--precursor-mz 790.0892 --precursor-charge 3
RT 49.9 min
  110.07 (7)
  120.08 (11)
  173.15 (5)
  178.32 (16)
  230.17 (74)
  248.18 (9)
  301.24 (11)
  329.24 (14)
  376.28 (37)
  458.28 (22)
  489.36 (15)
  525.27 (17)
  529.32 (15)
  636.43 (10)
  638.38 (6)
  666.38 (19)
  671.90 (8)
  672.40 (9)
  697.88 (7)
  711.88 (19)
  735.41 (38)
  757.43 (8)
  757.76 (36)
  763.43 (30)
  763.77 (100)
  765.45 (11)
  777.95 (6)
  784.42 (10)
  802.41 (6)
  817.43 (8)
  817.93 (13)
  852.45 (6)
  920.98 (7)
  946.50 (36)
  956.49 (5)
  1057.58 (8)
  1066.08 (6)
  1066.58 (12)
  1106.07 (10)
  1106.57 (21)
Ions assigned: {"y1": 376.28, "y2": 525.27, "y4": 735.41, "y6": 946.50, "y9++": 802.41, "b1": 329.24, "b2": 458.28, "b3": 529.32, "b4": 666.38, "b5": 765.45, "b8++": 711.88, "b10++": 817.43, "a1": 301.24, "a4": 638.38, "parent-H3PO4+++": 757.43, "parent-NH3+++": 784.42, "immonium H": 110.07, "tag ion": 230.17, "b10++ M+1": 817.93}
Assignment: [TMT6plex]-VEAHVY[Phospho]GK[TMT6plex]PNPIC[Methylthio]K[TMT6plex]
Posterior probability: 99%
Elemental formula: C95[13C]12H174N22[15N]3O28PS2; Calculated mass: 2367.2453 Da; Precursor error: +0.2 ppm; Matched intensity: 53%; Source protein: Titin (Ttn, A2ASS6); Species: Mus musculus; Observed mass: 2367.246 Da

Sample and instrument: Source species: Mus musculus. Digested with trypsin. Spectra were acquired on Orbitrap Fusion Lumos.